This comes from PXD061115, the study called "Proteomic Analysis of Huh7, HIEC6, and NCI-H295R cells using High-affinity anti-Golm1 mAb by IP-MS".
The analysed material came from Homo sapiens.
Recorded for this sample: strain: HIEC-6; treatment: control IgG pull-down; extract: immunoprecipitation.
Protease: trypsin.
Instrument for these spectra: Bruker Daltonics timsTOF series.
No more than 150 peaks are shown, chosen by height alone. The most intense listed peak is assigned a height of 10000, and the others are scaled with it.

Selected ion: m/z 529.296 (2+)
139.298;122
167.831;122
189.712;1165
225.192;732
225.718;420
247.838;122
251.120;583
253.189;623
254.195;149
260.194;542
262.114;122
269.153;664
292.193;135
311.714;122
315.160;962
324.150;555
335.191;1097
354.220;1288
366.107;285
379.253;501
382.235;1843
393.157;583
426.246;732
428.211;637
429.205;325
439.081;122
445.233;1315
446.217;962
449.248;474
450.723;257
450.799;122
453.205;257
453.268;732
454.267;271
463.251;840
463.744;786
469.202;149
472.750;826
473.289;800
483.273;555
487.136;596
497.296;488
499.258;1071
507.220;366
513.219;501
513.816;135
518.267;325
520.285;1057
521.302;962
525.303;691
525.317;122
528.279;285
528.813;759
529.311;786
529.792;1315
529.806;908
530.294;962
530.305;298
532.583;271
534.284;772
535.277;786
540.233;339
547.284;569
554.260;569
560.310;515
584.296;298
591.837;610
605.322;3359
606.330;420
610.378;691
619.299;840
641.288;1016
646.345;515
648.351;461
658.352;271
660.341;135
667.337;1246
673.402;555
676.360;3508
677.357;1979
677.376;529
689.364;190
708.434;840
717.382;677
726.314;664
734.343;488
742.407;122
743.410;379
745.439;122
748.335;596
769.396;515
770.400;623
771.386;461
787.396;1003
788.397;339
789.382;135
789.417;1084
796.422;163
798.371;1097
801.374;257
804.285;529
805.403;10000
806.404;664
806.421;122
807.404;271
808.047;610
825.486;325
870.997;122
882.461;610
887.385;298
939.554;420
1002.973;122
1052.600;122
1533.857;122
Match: [+26.0157]-LLEAAAQSTK - 85%; or something unlisted - 15%
PTMs: an acetaldehyde adduct on the N-terminus | Theoretical neutral mass: 1056.5815 Da | Intensity explained: 41% | Cleavages seen: 6 of 9 | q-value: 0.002 | Protein: Plectin (PLEC, Q15149) | Position in protein: 4600-4609
Identified fragments:
805.403: y8
676.360: y7
605.322: y6
677.357: y7 13C
382.235: b3
445.233: y4-H2O
335.191: y3
520.285: prec-H2O(2+)
787.396: y8-H2O
446.217: y4-NH3
463.251: y4
534.284: y5
225.192: a2
453.268: b4
806.404: y8 13C
253.189: b2
606.330: y6 13C
788.397: y8-H2O 13C
454.267: b4 13C
658.352: y7-H2O
807.404: y8 13C2
254.195: b2 13C